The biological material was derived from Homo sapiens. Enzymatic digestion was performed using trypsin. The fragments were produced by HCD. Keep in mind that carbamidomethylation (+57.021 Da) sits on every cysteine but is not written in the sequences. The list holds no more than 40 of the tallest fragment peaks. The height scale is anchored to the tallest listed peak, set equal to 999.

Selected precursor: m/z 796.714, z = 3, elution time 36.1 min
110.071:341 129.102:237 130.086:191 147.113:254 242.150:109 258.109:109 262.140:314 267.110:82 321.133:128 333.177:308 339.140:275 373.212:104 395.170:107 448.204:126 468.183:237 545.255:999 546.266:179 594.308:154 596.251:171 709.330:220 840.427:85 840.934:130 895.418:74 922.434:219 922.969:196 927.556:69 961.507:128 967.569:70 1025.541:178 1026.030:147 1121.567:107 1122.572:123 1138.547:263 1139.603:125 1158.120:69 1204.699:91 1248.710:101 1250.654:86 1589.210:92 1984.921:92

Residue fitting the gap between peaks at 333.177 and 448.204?
Difference 115.027, in line with aspartate (D) (residue mass 115.027).

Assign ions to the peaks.
H immonium at 110.071, y1-H2O at 129.102, y1-NH3 at 130.086, y1 at 147.113, QL internal at 242.150, EQ internal at 258.109, y2 at 262.140, HE internal at 267.110, b3-H2O at 321.133, y3 at 333.177, b3 at 339.140, HEQ internal at 395.170, y4 at 448.204, b4 at 468.183, y5 at 545.255, b5 at 596.251, b6 at 709.330, y14(2+) at 840.427, y14(2+) iso1 at 840.934, b7 at 895.418, b15(2+) at 922.434, y10 at 1138.547

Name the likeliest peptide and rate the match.
NSHEQLWNIQPRQPDPDADK [near certain, 99%]

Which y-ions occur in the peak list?
y1, y2, y3, y4, y5, y10 and y14.

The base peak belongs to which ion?
m/z 545.255 is identified as y5, representing the last 5 residues (PDADK), charge 1+.

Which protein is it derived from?
Protein prune homolog 2 (PRUNE2, Q8WUY3), residues 1902 to 1921.